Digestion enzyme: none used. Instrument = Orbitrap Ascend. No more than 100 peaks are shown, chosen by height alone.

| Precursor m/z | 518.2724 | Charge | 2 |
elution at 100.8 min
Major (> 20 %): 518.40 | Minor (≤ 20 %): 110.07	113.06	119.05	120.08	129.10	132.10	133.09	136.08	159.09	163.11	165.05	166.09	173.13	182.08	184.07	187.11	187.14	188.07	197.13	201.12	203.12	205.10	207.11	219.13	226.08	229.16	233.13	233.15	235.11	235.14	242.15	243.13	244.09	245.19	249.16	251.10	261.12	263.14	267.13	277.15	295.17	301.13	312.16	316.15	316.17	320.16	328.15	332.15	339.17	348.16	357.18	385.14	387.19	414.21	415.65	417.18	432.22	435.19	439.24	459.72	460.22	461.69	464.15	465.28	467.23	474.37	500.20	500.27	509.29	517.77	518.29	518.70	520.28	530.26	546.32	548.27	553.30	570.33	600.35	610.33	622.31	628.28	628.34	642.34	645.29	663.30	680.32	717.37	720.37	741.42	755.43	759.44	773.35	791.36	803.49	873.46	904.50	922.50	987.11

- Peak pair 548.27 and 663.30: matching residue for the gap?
  Here the gap is 115.03, a match for aspartate (D) with its residue mass of 115.03.

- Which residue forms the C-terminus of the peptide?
  Leucine or isoleucine, symbol L/I.

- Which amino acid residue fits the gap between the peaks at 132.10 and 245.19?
  A residue mass of 113.08, that of leucine or isoleucine (L/I), matches the observed gap of 113.09.

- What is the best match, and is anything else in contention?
  PYSSIDQLL (near certain, 99%)

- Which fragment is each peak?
  136.08 Y immonium
663.30 b6
791.36 b7
132.10 y1
245.19 y2
773.35 b7-H2O
417.18 b4-H2O
348.16 b3
530.26 b5-H2O
320.16 a3
548.27 b5
435.19 b4
520.28 a5
233.13 a2
357.18 int. IDQ
645.29 b6-H2O
261.12 b2
316.15 int. SID

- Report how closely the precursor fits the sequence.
  The expected m/z is 518.2715, making the error +1.8 ppm.

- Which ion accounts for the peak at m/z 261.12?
  m/z 261.12 is labelled b2, which refers to the first 2 residues (PY), charge 1+.